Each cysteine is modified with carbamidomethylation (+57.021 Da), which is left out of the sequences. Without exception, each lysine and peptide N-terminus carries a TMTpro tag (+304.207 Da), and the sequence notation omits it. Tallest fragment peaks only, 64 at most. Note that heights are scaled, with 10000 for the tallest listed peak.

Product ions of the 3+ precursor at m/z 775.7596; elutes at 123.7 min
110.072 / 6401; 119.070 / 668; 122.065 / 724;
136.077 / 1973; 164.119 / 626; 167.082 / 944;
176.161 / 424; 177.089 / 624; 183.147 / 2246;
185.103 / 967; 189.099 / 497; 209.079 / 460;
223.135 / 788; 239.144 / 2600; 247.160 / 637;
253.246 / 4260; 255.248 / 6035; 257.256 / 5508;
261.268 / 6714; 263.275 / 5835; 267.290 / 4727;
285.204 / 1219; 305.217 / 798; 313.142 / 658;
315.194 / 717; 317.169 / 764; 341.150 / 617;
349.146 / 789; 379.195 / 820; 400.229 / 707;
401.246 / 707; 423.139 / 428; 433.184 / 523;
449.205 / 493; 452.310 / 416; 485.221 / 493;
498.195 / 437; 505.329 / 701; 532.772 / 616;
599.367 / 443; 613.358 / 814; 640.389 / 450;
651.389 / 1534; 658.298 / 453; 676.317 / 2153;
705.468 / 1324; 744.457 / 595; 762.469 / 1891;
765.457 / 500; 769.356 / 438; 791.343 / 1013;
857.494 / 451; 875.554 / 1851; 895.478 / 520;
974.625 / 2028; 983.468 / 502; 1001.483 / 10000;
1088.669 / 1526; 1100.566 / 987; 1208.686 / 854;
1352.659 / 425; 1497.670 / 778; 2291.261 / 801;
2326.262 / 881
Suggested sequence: TVISGLVNHVPLDQMQNR, 0.99
Modifications: only the fixed ones
Calculated monoisotopic mass: 2324.2595 Da
Intensity explained: 33%
Backbone bonds with an ion: 9 of 17
Order not shown by the fragments: T1-V2, I3-G5, P11-L12, Q14-R18
Fragment annotation:
| m/z | ion |
|---|---|
| 110.072 | H immonium |
| 305.217 | tag ion |
| 505.329 | b2 |
| 613.358 | b9 2+ |
| 676.317 | y5 |
| 744.457 | b5-H2O |
| 762.469 | b5 |
| 791.343 | y6 |
| 875.554 | b6 |
| 974.625 | b7 |
| 983.468 | y8-H2O |
| 1001.483 | y8 |
| 1088.669 | b8 |
| 1100.566 | y9 |
| 1208.686 | b9-NH3 |

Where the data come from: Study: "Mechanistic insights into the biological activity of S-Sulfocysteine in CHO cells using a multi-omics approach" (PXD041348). Material from Cricetulus griseus was analysed. Recorded for this sample: run type: fraction series; strain: CHO-K1 GS; material: cells; extract: tryptic peptides, high pH reversed-phase fraction; fraction: fraction 3. The proteins had been digested by trypsin. Mass spectrometer: timsTOF Pro.